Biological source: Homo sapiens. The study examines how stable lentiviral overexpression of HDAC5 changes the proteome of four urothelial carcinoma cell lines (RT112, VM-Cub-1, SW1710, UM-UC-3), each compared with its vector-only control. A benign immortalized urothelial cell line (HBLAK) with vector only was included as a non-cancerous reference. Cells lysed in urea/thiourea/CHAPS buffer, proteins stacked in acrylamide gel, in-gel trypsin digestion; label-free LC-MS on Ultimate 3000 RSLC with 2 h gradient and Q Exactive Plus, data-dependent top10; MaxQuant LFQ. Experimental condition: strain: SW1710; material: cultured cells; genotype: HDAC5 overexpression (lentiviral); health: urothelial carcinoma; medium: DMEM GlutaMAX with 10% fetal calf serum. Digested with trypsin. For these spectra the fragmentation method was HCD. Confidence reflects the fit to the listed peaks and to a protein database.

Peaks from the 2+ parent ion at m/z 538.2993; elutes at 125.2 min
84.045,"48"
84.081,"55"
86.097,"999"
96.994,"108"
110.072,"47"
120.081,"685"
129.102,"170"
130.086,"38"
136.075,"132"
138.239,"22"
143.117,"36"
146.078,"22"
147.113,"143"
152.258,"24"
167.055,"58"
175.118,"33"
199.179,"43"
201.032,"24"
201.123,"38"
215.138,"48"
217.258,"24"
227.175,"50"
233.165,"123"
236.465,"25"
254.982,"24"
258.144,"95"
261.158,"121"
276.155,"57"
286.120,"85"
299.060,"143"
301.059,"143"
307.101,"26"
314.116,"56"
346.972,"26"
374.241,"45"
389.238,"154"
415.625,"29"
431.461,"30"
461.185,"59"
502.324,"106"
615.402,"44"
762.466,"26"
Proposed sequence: C[Pyro-carbamidomethyl]GIFLILEK
Probability correct: 75%
Ion assignments:
* 86.097 = Imm-L/I
* 120.081 = Imm-F
* 129.102 = y1-H2O+
* 389.238 = y3+
* 147.113 = y1+
* 233.165 = IF-CO internal
* 261.158 = IF internal
* 502.324 = y4+
* 258.144 = y2-H2O+
* 286.120 = a3+
* 461.185 = b4+
* 276.155 = y2+
* 314.116 = b3+
* 84.081 = Imm-K-NH3
* 227.175 = LI internal
* 84.045 = Imm-E-H2O
* 374.241 = IFL internal
* 615.402 = y5+
* 199.179 = LI-CO internal
* 130.086 = y1-NH3+
* 762.466 = y6+
* 201.032 = b2+